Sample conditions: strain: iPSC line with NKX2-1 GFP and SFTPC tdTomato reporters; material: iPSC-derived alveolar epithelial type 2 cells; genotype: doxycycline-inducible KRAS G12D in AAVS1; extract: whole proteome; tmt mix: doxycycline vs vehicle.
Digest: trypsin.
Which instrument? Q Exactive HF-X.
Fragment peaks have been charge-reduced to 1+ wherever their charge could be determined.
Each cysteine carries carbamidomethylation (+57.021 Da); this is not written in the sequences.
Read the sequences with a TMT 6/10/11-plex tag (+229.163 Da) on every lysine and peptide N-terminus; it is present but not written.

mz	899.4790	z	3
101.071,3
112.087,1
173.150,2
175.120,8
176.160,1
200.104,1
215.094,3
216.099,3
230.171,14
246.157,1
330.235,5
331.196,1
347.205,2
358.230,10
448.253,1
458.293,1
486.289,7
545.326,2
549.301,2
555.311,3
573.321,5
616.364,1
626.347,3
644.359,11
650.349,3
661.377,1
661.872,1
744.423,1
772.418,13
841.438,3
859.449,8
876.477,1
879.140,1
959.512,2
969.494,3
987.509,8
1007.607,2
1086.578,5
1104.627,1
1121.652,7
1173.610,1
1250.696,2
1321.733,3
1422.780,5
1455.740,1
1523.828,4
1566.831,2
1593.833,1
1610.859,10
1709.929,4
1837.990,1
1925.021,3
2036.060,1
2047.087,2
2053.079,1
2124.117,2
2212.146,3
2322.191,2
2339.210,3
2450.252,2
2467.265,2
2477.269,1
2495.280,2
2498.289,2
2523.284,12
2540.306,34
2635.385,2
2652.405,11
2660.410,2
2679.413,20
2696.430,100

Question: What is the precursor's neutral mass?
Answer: Neutral mass: 2695.415 Da; formula: (m/z − 1.00728) × 3.

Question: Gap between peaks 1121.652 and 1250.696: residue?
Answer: That is a gap of 129.044, so it matches glutamate (E) (residue mass 129.043).

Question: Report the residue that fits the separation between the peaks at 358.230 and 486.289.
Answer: Gap of 128.059 observed, consistent with residue mass 128.059 for glutamine (Q).

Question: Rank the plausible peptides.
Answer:
* QQSAQSQVSTTAENKTTTTAR 99%

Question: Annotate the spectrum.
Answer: 101.071: immonium Q; 112.087: immonium R-NH3; 175.120: y1; 200.104: AQ internal; 216.099: QS internal; 230.171: whole tag; 246.157: y2; 330.235: a1; 347.205: y3; 358.230: b1; 448.253: y4; 458.293: a2; 486.289: b2; 545.326: a3; 549.301: y5; 555.311: b3-H2O; 573.321: b3; 616.364: a4; 626.347: b4-H2O; 644.359: b4; 650.349: y6; 744.423: a5; 772.418: b5; 841.438: b6-H2O; 859.449: b6; 959.512: a7; 969.494: b7-H2O; 987.509: b7; 1007.607: y7; 1086.578: b8; 1104.627: y8-NH3; 1121.652: y8; 1173.610: b9; 1250.696: y9; 1321.733: y10; 1422.780: y11; 1523.828: y12; 1593.833: y13-NH3; 1610.859: y13; 1709.929: y14; 1837.990: y15; 1925.021: y16; 2036.060: y17-NH3; 2047.087: b15; 2053.079: y17; 2124.117: y18; 2322.191: y20-NH3; 2339.210: y20; 2696.430: parent

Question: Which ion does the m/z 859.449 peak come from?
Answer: m/z 859.449 corresponds to b6, i.e. the first 6 residues (QQSAQS), charge 1+.

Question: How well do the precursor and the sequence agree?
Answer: Theoretical m/z 899.4787; mass error +0.3 ppm.